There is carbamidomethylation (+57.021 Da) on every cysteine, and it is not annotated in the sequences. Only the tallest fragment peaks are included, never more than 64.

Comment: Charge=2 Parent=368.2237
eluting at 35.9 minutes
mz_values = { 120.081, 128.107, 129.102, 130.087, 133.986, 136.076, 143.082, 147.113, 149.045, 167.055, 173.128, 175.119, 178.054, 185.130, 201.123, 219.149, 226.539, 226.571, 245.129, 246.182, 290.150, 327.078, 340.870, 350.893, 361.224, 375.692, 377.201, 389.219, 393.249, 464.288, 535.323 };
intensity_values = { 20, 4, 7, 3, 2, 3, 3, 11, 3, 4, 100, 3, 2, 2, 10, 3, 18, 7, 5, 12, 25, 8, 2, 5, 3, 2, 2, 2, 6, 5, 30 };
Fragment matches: {"y1 +K": 147.113, "y2 +V": 246.182, "y3 +F": 393.249, "y4 +A": 464.288, "y5 +A": 535.323, "b2 +SI": 201.123, "y1-H2O": 129.102, "y1-NH3": 130.087, "a2": 173.128, "internal AA": 143.082, "internal IA": 185.130, "internal AAF": 290.150, "internal AAFV": 389.219, "immonium F": 120.081}
Candidate: SIAAFVK
Match probability: 99%
Chemical formula: C35H58N8O9 | Calculated monoisotopic mass: 734.4327 Da | Explained intensity: 76% | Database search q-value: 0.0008 | Measured neutral mass: 734.433 Da | Order not shown by the fragments: S1-I2

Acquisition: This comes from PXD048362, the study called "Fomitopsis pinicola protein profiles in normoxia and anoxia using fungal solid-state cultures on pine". Organism: Fomitopsis pinicola. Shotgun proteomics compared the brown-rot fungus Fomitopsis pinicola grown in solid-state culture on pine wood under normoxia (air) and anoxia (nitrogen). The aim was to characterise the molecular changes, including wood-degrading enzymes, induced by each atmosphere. The proteins had been digested by trypsin. The mass spectrometer used for acquisition was Orbitrap Exploris 480.